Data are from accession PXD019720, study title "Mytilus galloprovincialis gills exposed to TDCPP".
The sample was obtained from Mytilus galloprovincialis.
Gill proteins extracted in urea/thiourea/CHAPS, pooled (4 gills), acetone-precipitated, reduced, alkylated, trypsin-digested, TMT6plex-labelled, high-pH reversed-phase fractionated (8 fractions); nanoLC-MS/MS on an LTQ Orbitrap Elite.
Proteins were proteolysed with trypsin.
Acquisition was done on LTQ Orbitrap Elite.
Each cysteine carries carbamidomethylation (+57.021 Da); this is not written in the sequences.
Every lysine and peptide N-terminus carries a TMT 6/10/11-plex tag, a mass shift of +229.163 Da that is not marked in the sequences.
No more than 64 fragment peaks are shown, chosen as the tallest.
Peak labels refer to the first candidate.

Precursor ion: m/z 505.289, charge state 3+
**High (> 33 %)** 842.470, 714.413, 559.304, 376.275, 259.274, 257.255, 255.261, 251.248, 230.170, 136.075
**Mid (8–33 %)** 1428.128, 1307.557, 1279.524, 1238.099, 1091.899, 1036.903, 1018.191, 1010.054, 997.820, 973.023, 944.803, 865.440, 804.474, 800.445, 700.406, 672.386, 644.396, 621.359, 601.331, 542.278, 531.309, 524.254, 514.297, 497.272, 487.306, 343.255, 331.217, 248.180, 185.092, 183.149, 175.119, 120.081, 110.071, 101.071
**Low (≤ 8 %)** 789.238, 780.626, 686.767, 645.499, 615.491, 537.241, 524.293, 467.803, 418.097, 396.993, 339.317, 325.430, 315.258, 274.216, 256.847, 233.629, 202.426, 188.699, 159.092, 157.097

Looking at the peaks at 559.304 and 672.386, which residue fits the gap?
The gap is 113.082, which matches leucine or isoleucine (L/I), residue mass 113.084.

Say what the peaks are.
b3 at 559.304, whole tag at 230.170, y6 at 714.413, y7 at 842.470, a3 at 531.309, y1 at 175.119, y4 at 514.297, y5 at 601.331, b3-NH3 at 542.278, b4 at 672.386, y4-NH3 at 497.272, a4 at 644.396, b1 at 331.217, immonium Q at 101.071, b5 at 800.445

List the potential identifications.
TNNIQLSPIER [99%]